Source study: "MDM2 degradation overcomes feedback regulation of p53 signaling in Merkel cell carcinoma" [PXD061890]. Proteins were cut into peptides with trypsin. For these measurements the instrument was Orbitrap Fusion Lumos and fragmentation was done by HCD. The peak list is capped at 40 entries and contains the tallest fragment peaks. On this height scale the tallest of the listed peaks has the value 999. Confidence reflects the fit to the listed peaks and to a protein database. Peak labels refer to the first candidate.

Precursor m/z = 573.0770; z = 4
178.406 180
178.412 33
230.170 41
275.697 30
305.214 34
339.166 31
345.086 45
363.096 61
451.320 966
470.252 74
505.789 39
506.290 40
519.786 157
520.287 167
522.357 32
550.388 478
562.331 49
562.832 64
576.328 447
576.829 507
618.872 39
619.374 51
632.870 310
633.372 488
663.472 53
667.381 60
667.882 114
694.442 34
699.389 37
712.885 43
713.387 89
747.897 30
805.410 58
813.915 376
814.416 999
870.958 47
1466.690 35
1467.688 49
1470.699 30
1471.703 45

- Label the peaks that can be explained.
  {"y1": 451.320, "y2": 550.388, "y2^2": 275.697, "y3": 663.472, "b5^2": 470.252, "b6^2": 519.786, "b7^2": 576.328, "b8^2": 632.870, "b9^2": 712.885, "b11^2": 813.915, "int(C(+57.02)SD-18)": 345.086, "int(C(+57.02)SD)": 363.096, "whole tag": 305.214, "b6^2 M+1": 520.287, "b7^2 M+1": 576.829}

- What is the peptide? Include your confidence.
  (+304.21)-DRPHEVLLC(+57.02)SDLVK(+304.21) - firm

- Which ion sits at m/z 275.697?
  m/z 275.697 is y2^2: the last 2 residues (VK), charge 2+.

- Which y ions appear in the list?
  y1, y2 and y3.